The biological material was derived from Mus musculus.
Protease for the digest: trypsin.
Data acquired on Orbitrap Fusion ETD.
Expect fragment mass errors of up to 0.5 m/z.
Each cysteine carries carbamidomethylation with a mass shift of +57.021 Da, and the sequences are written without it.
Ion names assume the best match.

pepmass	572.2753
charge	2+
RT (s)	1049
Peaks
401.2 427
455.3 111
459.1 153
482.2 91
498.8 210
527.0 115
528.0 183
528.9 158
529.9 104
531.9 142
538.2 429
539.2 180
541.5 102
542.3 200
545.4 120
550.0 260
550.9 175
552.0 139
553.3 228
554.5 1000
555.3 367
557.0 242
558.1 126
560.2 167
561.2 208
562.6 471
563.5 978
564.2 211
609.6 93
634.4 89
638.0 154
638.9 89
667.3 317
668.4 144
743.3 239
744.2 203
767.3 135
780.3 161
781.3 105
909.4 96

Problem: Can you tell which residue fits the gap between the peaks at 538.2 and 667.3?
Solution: Difference 129.1, in line with glutamate (E) (residue mass 129.0).

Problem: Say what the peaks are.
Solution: 401.2 is y3 | 538.2 is y4 | 667.3 is y5 | 780.3 is y6 | 909.4 is y7 | 455.3 is y7++ | 498.8 is y8++ | 743.3 is b6 | 563.5 is prec-H2O++ | 539.2 is y4 M+1 | 668.4 is y5 M+1 | 781.3 is y6 M+1

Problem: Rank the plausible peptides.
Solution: FSELEHPER
ID confidence: 0.99
Also possible: none found

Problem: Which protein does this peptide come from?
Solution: TGF-beta receptor type-2 (Tgfbr2, Q62312), residues 538 to 546.

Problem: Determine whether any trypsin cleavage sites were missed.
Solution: No.